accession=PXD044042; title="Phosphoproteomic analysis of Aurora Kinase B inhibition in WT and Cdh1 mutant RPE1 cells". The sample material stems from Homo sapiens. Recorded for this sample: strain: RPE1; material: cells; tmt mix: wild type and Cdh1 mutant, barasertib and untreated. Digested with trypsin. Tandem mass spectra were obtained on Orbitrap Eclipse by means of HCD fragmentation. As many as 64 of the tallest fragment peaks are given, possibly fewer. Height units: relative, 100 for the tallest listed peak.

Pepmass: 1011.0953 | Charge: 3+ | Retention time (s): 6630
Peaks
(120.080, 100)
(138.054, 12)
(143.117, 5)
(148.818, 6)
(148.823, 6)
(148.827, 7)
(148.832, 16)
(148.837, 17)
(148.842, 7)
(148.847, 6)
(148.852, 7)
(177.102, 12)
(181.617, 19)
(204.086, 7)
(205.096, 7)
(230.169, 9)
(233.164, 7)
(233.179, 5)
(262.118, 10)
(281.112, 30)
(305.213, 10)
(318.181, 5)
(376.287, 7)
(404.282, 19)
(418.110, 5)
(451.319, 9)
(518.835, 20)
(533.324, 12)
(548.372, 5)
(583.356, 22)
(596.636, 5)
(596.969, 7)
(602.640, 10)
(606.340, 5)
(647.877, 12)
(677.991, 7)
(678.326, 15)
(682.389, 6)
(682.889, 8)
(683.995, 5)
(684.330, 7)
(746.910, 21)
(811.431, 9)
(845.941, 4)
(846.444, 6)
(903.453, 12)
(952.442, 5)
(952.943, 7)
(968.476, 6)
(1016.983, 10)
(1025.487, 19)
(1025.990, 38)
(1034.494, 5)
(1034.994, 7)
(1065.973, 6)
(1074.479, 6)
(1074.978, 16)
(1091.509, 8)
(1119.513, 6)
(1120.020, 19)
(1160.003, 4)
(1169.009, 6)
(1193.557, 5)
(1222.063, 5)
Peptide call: [+304.2071]-VEAK[+304.2071]EES[+79.9663]EES[+79.9663]DEDMGFGLFD (99%)
Mods: a TMTpro tag on the N-terminus, a TMTpro tag on K4, phosphorylation on S7 and phosphorylation on S10
Elemental formula: C111[13C]14H191N23[15N]4O53P2S
Theoretical neutral mass: 3030.2628 Da
Error: +0.4 ppm
Intensity explained: 43%
Bonds covered: 6 of 19
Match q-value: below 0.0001
Order not shown by the fragments: A3-K4, S7-L18, F19-D20
Fragment annotation:
120.08  Imm-F
262.12  internal-GFG
281.11  y2
305.21  cleaved tag
318.18  internal-FGL
376.29  a1
404.28  b1
518.84  b4 2+
533.32  b2
583.36  b5 2+
647.88  b6 2+
682.39  b7-H3PO4 2+
682.89  b7-H3PO4 2+ M+1
746.91  b8-H3PO4 2+
811.43  b9-H3PO4 2+
952.44  b11-H3PO4 2+
952.94  b11-H3PO4 2+ M+1
1074.48  b13-H3PO4 2+